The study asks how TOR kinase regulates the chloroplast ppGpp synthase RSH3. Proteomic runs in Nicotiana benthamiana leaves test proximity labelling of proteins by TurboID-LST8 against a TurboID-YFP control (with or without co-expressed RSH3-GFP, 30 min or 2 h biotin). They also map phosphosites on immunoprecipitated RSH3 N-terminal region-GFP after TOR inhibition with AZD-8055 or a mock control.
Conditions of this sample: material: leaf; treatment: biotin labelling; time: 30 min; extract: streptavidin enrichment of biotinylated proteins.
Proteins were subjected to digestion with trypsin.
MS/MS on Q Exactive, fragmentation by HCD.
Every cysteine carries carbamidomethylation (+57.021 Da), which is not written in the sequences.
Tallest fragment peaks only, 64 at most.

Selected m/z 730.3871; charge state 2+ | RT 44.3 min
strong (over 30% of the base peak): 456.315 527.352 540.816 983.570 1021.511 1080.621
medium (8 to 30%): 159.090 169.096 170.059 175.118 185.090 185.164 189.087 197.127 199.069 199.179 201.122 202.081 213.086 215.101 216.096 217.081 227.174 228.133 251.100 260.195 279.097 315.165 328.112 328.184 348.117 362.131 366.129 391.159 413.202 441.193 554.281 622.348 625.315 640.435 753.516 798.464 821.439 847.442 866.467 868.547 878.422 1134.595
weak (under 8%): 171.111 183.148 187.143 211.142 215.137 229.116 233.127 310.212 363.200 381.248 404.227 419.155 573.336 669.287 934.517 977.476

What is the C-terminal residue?
The residue is lysine (K).

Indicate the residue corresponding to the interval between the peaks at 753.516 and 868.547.
The gap equals 115.031 and corresponds to aspartate (D), which has a residue mass of 115.027.

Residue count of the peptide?
13 residues in total.

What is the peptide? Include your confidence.
DTYPDDLLAPVLK
Assignment confidence: 0.99
Runners-up: none

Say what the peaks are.
AP internal: 169.096
PD-CO internal: 185.090
a2: 189.087
PV internal: 197.127
b2-H2O: 199.069
LL-CO internal: 199.179
DL-CO internal: 201.122
PD internal: 213.086
b2: 217.081
LL internal: 227.174
DL internal: 229.116
y2: 260.195
PVL internal: 310.212
PDD internal: 328.112
b3-H2O: 362.131
LAPV internal: 381.248
PDDL internal: 441.193
y4: 456.315
y5: 527.352
y10++: 540.816
PDDLL internal: 554.281
y11++: 622.348
PDDLLA internal: 625.315
y6: 640.435
y7: 753.516
y8: 868.547
y9: 983.570
y10: 1080.621

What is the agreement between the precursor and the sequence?
The calculated m/z comes out at 730.3876, for an error of -0.7 ppm.

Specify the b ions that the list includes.
b2.